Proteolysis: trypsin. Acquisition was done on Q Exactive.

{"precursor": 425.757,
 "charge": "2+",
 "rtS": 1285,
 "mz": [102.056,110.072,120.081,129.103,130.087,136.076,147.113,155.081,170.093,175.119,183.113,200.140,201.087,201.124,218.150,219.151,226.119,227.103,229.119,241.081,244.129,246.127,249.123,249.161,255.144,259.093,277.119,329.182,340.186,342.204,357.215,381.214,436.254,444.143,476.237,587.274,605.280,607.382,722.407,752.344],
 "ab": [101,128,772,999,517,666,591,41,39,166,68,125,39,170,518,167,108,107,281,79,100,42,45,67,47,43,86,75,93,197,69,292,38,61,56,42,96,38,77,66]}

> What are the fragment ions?
  129.103 y1-H2O
  136.076 Imm-Y
  147.113 y1
  218.150 y2
  130.087 y1-NH3
  381.214 y3
  229.119 DL internal
  342.204 DLI internal
  201.124 y2-NH3
  200.140 y2-H2O
  226.119 b2-H2O
  227.103 b2-NH3
  244.129 b2
  340.186 b3-NH3
  722.407 y6
  357.215 b3
  607.382 y5

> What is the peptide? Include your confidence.
KDLIYAK
ID confidence: 99%
Also possible: none close

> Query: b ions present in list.
b2 and b3.

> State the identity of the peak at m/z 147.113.
The annotation at m/z 147.113 is y1, which stands for the last residue (K), charge 1+.